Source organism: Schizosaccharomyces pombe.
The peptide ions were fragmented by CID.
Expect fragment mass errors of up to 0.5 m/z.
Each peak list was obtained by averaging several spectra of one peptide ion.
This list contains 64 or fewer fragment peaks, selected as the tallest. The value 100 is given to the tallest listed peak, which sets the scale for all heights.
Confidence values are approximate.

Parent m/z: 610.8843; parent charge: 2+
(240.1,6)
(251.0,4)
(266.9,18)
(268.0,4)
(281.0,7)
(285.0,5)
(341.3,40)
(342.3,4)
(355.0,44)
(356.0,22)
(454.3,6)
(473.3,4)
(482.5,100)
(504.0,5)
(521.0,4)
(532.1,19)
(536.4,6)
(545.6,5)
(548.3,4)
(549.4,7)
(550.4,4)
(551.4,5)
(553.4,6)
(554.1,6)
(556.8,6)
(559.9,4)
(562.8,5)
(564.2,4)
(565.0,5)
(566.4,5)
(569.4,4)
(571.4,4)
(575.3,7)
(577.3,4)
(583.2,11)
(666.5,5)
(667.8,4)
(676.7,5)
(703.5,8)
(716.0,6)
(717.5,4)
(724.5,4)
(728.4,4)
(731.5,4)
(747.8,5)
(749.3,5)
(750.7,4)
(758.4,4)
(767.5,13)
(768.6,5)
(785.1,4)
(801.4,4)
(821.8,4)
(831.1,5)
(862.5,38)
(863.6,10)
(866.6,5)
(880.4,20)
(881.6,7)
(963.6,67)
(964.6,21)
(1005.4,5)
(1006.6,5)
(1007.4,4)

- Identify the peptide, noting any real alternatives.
  GTVPVTLVLPPK (confidence 0.99)

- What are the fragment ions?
  482.5 → y9++
963.6 → y9+
355.0 → b4+
341.3 → y3+
862.5 → b9-H2O+
964.6 → y9+ M+1
880.4 → b9+
532.1 → y10++
767.5 → y7+ or b8+
863.6 → b9-H2O+ M+1
881.6 → b9+ M+1
553.4 → y5+
240.1 → b3-H2O+
536.4 → y5-NH3+
866.6 → y8+
666.5 → y6+

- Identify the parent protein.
  Tripeptidyl-peptidase 2 homolog (tpp2, Q9UT05), residues 982 to 993.

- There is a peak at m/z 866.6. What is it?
  The peak at m/z 866.6 belongs to y8+, i.e. the last 8 residues (VTLVLPPK), charge 1+.

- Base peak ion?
  m/z 482.5 = y9++; the last 9 residues (PVTLVLPPK), charge 2+.